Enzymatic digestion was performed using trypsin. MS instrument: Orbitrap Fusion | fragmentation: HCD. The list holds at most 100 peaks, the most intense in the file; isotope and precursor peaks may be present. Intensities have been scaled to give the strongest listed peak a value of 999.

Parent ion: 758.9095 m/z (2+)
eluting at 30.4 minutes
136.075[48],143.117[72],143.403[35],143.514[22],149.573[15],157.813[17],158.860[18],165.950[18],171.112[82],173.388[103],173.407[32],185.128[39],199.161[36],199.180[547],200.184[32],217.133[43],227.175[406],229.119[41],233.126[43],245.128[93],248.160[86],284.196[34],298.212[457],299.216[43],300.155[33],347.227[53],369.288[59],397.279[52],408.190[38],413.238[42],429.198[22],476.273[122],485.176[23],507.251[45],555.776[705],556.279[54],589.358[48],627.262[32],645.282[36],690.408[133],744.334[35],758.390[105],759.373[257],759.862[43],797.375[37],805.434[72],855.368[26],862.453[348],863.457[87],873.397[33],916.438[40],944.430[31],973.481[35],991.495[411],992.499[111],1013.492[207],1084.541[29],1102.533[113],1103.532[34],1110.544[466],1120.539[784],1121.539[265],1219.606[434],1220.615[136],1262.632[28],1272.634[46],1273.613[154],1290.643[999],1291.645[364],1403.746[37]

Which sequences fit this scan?
* IIAVEEGDTIEVTK (99%)

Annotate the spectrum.
248.160 [y2]; 347.227 [y3]; 476.273 [y4]; 589.358 [y5]; 690.408 [y6]; 805.434 [y7]; 862.453 [y8]; 991.495 [y9]; 1120.539 [y10]; 1219.606 [y11]; 1290.643 [y12]; 1403.746 [y13]; 227.175 [b2]; 298.212 [b3]; 397.279 [b4]; 973.481 [y9-H2O]; 1102.533 [y10-H2O]; 1272.634 [y12-H2O]; 1273.613 [y12-NH3]; 199.180 [a2]; 369.288 [a4]; 143.117 [internal AV-CO]; 171.112 [internal AV]; 185.128 [internal IA]; 229.119 [internal VE]; 284.196 [internal IAV]; 300.155 [internal AVE]; 413.238 [internal IAVE]; 429.198 [internal AVEE]; 200.184 [a2 isotope]; 299.216 [b3 isotope]; 863.457 [y8 isotope]; 992.499 [y9 isotope]; 1103.532 [y10-H2O isotope]; 1121.539 [y10 isotope]; 1220.615 [y11 isotope]; 1291.645 [y12 isotope]
Likely also present: FPYPPSEVEEAPR, 2+, precursor 759.37. Ions: 245.128 [b2]; 408.190 [b3]; 916.438 [y8]; 1013.492 [y9]; 1110.544 [y10]